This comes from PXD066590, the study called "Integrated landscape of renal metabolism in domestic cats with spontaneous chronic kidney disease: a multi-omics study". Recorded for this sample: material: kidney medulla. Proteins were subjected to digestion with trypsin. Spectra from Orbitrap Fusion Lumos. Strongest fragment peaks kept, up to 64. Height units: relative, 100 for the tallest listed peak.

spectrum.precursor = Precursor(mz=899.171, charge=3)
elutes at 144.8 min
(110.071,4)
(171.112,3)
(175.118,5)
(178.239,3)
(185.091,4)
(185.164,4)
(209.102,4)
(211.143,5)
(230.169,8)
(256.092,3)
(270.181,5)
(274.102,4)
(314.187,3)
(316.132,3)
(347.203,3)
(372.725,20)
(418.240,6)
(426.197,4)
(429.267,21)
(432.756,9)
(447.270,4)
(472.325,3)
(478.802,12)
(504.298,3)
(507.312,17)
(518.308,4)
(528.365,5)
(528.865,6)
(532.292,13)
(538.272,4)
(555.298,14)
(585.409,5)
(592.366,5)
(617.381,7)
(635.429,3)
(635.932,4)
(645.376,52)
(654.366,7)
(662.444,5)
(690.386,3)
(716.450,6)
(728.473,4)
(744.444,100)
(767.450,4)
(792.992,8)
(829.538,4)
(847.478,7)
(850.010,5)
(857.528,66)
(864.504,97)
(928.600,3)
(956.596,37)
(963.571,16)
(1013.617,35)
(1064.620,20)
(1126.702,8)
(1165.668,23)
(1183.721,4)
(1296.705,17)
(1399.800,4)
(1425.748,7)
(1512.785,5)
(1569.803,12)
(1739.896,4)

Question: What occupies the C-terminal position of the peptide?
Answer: Arginine, symbol R.

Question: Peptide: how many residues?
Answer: 25 residues.

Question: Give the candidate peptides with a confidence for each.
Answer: [+229.1629]-SGGTLVLVGLGSEMTTVPLVHAATR (almost certain)

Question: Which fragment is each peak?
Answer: 110.071 [immonium H], 171.112 [GL internal], 175.118 [y1], 209.102 [HA internal], 211.143 [PL internal], 230.169 [intact tag], 256.092 [GSE-H2O internal], 270.181 [LVG internal], 274.102 [GSE internal], 347.203 [y3], 418.240 [y4], 432.756 [y8²⁺], 447.270 [PLVH internal], 504.298 [a4], 518.308 [PLVHA internal], 532.292 [b4], 538.272 [y5-NH3], 555.298 [y5], 617.381 [a5], 645.376 [b5], 654.366 [y6], 716.450 [a6], 744.444 [b6], 767.450 [y7], 829.538 [a7], 847.478 [y8-NH3], 857.528 [b7], 864.504 [y8], 928.600 [a8], 956.596 [b8], 963.571 [y9], 1013.617 [b9], 1064.620 [y10], 1126.702 [b10], 1165.668 [y11], 1183.721 [b11], 1296.705 [y12], 1399.800 [b13], 1425.748 [y13], 1512.785 [y14], 1569.803 [y15], 1739.896 [y17]

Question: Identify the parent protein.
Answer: Sorbitol dehydrogenase (SORD, A0ABI8A7R5), residues 265 to 289.